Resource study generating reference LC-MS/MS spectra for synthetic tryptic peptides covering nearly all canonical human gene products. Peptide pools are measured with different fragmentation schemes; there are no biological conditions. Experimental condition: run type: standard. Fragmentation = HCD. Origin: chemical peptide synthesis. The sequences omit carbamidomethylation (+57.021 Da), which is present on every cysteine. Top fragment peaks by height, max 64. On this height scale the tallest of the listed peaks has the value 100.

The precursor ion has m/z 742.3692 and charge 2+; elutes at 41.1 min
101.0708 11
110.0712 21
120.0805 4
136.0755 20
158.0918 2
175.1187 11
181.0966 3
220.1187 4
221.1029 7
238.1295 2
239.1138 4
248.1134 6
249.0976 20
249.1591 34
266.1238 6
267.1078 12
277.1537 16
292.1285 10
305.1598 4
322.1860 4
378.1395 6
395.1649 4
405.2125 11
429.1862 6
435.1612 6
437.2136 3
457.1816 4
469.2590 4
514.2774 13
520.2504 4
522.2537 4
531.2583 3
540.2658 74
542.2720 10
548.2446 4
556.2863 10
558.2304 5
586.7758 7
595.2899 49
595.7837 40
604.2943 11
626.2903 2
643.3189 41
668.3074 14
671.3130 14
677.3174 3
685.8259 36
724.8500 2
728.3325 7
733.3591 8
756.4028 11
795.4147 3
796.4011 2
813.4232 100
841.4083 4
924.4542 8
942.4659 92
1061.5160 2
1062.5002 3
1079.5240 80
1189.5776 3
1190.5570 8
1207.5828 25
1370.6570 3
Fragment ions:
813.4232 → y7
942.4659 → y8
1079.5240 → y9
540.2658 → y9++
595.2899 → y10-H2O++
643.3189 → y5
595.7837 → y10-NH3++
685.8259 → y11++
249.1591 → a2
1207.5828 → y10
110.0712 → imm H
136.0755 → imm Y
249.0976 → internal HE-H2O
277.1537 → b2
671.3130 → b5
514.2774 → a4
267.1078 → internal HE
604.2943 → y10++
405.2125 → b3
756.4028 → y6
175.1187 → y1
101.0708 → imm Q
542.2720 → b4
292.1285 → internal YQ
556.2863 → y4
1190.5570 → y10-NH3
924.4542 → y8-H2O
733.3591 → precursor-H2O++
728.3325 → b6
266.1238 → internal QH
429.1862 → internal YQH
558.2304 → internal YQHE
469.2590 → y3
322.1860 → y2
120.0805 → imm F
395.1649 → internal QHE
305.1598 → y2-NH3
239.1138 → internal HE-CO
1189.5776 → y10-H2O
531.2583 → y9-H2O++
437.2136 → internal HEGI
1062.5002 → y9-NH3
677.3174 → y11-NH3++
1370.6570 → y11
795.4147 → y7-H2O
158.0918 → y1-NH3
1061.5160 → y9-H2O
238.1295 → internal QH-CO
626.2903 → y5-NH3
796.4011 → y7-NH3
Top hit: IYQHEGISSFFR
How sure: confident
Runners-up: none found
PTMs: none
Elemental formula: C69H98N18O19
Calculated mass: 1482.7256 Da
Precursor error: -1.2 ppm
Cleavages seen: 11 of 11